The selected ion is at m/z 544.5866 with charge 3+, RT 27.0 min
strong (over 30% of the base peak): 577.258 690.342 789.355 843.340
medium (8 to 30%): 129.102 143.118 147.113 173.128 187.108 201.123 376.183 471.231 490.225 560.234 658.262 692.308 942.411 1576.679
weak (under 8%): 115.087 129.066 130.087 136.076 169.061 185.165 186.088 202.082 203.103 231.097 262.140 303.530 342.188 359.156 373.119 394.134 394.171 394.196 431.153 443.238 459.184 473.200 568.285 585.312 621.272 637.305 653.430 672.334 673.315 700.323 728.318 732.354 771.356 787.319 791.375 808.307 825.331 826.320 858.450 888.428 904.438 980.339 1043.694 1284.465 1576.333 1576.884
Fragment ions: 147.113 = y1, 262.140 = y2, 376.183 = y3, 490.225 = y4, 577.258 = y5, 690.342 = y6, 904.438 = y8, 186.088 = b2, 342.188 = b3, 471.231 = b4, 568.285 = b5, 728.318 = b6, 843.340 = b7, 942.411 = b8, 129.102 = y1-H2O, 130.087 = y1-NH3, 359.156 = y3-NH3, 473.200 = y4-NH3, 560.234 = y5-NH3, 672.334 = y6-H2O, 673.315 = y6-NH3, 169.061 = b2-NH3, 825.331 = b7-H2O, 826.320 = b7-NH3, 443.238 = a4, 700.323 = a6, 173.128 = int(LS-CO), 201.123 = int(LS), 202.082 = int(SN), 373.119 = int(PC[Carbamidomethyl]D), 431.153 = int(SNND)
Best match: GQREPC[Carbamidomethyl]DVLSNNDK
ID confidence: 99%
Other candidates: none found
Modifications: carbamidomethylation on C6
Mass error: +0.6 ppm
Share of listed intensity explained: 73%

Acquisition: Taxon: Schistosoma mansoni. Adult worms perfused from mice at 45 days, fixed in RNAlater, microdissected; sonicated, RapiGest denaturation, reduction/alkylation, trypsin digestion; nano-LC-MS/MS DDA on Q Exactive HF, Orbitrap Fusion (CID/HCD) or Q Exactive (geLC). The sample: material: esophageal fragment; time: adult, 45 days after mouse infection. Enzymatic digestion was performed using trypsin.